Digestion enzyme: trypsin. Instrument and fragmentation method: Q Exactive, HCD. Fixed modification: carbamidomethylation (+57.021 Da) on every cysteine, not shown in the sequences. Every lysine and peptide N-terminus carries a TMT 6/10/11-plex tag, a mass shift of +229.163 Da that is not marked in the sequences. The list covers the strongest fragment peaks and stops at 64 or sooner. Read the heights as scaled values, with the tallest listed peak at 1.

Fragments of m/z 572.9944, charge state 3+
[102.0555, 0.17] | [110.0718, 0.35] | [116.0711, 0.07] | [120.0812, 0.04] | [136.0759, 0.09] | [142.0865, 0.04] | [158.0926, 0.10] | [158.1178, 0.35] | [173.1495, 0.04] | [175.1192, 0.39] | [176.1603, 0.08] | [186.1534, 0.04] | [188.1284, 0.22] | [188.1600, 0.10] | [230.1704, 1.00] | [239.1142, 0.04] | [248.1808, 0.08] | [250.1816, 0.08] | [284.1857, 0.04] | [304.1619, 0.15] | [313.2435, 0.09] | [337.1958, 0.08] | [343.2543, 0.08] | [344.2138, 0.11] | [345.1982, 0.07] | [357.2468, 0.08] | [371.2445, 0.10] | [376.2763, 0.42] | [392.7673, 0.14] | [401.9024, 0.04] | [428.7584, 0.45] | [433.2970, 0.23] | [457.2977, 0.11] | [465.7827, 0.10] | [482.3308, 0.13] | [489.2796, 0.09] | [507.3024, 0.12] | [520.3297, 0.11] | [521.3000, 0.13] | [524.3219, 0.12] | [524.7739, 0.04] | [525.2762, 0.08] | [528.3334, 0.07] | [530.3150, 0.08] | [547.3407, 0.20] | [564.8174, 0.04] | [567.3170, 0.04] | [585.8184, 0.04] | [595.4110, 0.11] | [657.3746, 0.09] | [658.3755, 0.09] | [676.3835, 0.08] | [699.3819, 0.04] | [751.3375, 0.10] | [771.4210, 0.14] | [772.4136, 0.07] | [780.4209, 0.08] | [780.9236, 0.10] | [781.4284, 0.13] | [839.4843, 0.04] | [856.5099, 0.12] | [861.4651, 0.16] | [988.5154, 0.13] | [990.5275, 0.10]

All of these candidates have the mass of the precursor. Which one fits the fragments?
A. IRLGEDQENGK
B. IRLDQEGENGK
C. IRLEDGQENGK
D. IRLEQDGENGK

C: IRLEDGQENGK.

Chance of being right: 99%
Ions assigned: 376.2763 is y1 +K; 433.2970 is y2 +G; 547.3407 is y3 +N; 676.3835 is y4 +E; 861.4651 is y6 +GQ; 343.2543 is b1 +I; 250.1816 is b2(2+) +R; 371.2445 is b4(2+) +LE; 856.5099 is b5 +D; 428.7584 is b5(2+); 521.3000 is b7(2+) +GQ; 585.8184 is b8(2+) +E; 530.3150 is y3-NH3; 658.3755 is y4-H2O; 482.3308 is b2-NH3; 595.4110 is b3-NH3; 839.4843 is b5-NH3; 567.3170 is precursor-NH3(3+); 102.0555 is imm E; 230.1704 is cleaved tag